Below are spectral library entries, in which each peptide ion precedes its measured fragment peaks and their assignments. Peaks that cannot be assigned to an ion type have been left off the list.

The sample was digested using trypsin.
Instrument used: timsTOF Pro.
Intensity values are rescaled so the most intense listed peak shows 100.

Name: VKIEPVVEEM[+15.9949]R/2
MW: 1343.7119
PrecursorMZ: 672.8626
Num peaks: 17
228.173 2 b2
323.243 2 b3-H2O
341.254 3 b3
371.228 1 internal KIE
470.296 5 b4
580.238 1 y4
666.417 1 b6
679.307 2 y5
778.376 1 y6
811.430 9 y7-CH4SO
875.429 26 y7
940.473 4 y8-CH4SO
1004.472 14 y8
1053.557 5 y9-CH4SO
1117.555 15 y9
1245.652 7 y10
1344.718 100 precursor
Est. probability: 99%

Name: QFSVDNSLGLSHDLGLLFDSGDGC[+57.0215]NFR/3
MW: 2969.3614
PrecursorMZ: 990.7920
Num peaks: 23
276.130 1 b2
587.734 3 y10 2+
653.279 4 y5
777.362 2 b15-NH3 2+
825.325 1 y7
842.413 3 b16 2+
890.446 4 b17-NH3 2+
898.964 1 b17 2+
912.362 4 y8
972.496 2 b18 2+
1027.387 9 y9
1040.481 3 y19 2+
1174.457 9 y10
1287.535 4 y11
1400.638 2 b13
1666.804 4 b16-NH3
1822.813 3 y16
2059.026 2 b19
2394.112 7 y22
2509.119 7 y23
2608.220 3 y24
2695.230 13 y25
2970.356 100 precursor
Est. probability: 99%